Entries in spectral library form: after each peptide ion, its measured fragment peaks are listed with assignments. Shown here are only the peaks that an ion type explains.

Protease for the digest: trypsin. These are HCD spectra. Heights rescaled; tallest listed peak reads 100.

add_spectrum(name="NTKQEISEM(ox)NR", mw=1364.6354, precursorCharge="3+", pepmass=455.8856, data=[(175.119, 21, "y1"), (372.200, 17, "y3-CH4SO"), (436.196, 28, "y3"), (472.251, 13, "b4"), (501.241, 26, "y4-CH4SO"), (565.244, 23, "y4"), (567.264, 28, "y9-NH3 2+"), (584.271, 21, "b5-NH3"), (588.274, 84, "y5-CH4SO"), (601.294, 67, "b5"), (652.272, 100, "y5")])
Chance of being right: 99%

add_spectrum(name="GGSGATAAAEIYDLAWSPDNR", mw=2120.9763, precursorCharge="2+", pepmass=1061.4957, data=[(289.162, 80, "y2"), (413.178, 36, "b6-H2O"), (501.241, 52, "y4"), (555.245, 43, "b8-H2O"), (588.272, 80, "y5"), (774.351, 75, "y6"), (845.394, 42, "y7"), (958.473, 45, "y8"), (1236.564, 95, "y10"), (1349.664, 46, "y11"), (1478.701, 74, "y12"), (1549.727, 100, "y13"), (1620.772, 77, "y14"), (1691.794, 47, "y15")])
Chance of being right: 99%